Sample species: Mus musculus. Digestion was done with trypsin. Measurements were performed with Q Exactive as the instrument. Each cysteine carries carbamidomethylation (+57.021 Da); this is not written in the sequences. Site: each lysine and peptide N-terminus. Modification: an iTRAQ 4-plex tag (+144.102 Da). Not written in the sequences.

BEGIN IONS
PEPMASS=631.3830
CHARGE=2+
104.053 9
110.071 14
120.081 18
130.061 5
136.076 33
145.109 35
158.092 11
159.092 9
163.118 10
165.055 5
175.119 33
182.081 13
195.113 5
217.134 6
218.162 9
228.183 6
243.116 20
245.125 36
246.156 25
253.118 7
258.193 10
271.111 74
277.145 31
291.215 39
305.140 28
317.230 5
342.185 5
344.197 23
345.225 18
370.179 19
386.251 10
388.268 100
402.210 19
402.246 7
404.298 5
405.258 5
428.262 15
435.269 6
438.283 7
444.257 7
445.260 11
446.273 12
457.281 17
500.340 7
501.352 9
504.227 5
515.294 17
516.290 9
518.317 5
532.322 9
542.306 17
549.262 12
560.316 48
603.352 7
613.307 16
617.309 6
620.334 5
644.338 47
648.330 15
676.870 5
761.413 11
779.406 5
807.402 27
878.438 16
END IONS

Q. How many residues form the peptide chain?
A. Its length is 9 residues.

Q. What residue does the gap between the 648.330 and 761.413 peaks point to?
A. That is a gap of 113.083, so it matches leucine or isoleucine (L/I) (residue mass 113.084).

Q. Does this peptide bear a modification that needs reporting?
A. Negative.

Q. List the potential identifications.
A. DSLSTLIPK
Estimated confidence: 95%
Not ruled out: -

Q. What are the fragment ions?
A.
m/z 291.22: y1
m/z 388.27: y2
m/z 501.35: y3
m/z 648.33: b5
m/z 761.41: b6
m/z 620.33: a5
m/z 145.11: intact tag

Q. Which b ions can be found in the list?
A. b5 and b6.

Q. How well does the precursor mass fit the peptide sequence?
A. Computed m/z 631.3839, giving -1.5 ppm error.